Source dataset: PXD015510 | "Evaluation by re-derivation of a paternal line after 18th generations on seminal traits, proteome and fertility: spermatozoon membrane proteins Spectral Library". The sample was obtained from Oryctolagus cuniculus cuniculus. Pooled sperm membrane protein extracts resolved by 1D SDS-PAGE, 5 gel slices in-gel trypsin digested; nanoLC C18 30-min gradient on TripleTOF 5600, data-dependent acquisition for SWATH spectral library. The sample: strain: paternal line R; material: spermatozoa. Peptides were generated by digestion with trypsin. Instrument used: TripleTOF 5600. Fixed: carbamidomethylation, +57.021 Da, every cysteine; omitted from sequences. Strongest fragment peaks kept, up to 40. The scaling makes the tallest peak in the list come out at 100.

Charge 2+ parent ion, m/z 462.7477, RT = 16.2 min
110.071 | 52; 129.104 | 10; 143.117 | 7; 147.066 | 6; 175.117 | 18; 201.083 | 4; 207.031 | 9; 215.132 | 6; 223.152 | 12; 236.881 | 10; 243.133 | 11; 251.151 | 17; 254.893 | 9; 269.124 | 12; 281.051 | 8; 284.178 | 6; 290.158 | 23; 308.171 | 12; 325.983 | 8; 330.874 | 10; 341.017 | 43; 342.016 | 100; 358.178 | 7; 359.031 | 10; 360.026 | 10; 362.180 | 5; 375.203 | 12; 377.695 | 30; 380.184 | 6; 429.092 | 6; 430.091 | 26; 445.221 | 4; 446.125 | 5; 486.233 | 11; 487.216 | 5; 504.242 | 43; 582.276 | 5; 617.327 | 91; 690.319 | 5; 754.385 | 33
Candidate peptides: {"GIHLEAER": "confident, 99%"}
Formula: C39H65N13O13 | Precursor error: -1.8 ppm | Bonds covered: 5 of 7 | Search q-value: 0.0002 | Source protein: Maestro heat like repeat family member 2B (MROH2B, G1U8H3)
Assignments:
- 175.117: y1+
- 375.203: y3+
- 504.242: y4+
- 617.327: y5+
- 754.385: y6+
- 377.695: y6++
- 308.171: b3+
- 358.178: y3-NH3+
- 486.233: y4-H2O+
- 487.216: y4-NH3+
- 290.158: b3-H2O+
- 143.117: a2+
- 243.133: int. LE
- 251.151: int. IH
- 110.071: imm H